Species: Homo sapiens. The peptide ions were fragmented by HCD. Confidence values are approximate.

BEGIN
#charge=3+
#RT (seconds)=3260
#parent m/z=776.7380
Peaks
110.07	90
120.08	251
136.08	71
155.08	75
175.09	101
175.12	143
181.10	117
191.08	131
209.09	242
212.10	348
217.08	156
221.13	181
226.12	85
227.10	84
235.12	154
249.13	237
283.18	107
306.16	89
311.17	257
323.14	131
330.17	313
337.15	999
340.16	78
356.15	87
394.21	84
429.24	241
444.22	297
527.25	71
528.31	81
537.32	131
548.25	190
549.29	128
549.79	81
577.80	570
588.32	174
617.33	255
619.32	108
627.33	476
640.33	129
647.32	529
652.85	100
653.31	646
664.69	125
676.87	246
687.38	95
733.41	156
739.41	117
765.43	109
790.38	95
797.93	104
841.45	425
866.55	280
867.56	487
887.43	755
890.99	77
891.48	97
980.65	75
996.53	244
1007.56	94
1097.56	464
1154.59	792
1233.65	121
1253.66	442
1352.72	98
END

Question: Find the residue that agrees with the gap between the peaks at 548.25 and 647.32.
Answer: The gap amounts to 99.07; the matching residue is valine (V) at residue mass 99.07.

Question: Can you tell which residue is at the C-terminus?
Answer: Residue: arginine (R).

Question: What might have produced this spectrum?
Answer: [Gln->pyro-Glu]-QPQPNVSELVVGPLPHPSYMR
Reliability: 99%
Competing matches: nothing close

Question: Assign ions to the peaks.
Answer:
y1: 175.12
y2: 306.16
y5: 653.31
y6: 790.38
y7: 887.43
y7²⁺: 444.22
y9: 1097.56
y10: 1154.59
y10²⁺: 577.80
y11: 1253.66
y11²⁺: 627.33
y12: 1352.72
y12²⁺: 676.87
y13²⁺: 733.41
y14²⁺: 797.93
y15²⁺: 841.45
y16²⁺: 890.99
y18²⁺: 996.53
y18³⁺: 664.69
b2: 209.09
b3: 337.15
b5: 548.25
b6: 647.32
b2-H2O: 191.08
a2: 181.10
a6: 619.32
internal GP: 155.08
internal PN: 212.10
internal SE: 217.08
internal PQ: 226.12
internal PH: 235.12
internal PNV: 311.17
internal SEL: 330.17
internal QPN: 340.16
internal VSEL: 429.24
internal PNVSE: 527.25
internal PNVSEL: 640.33
imm H: 110.07
imm Y: 136.08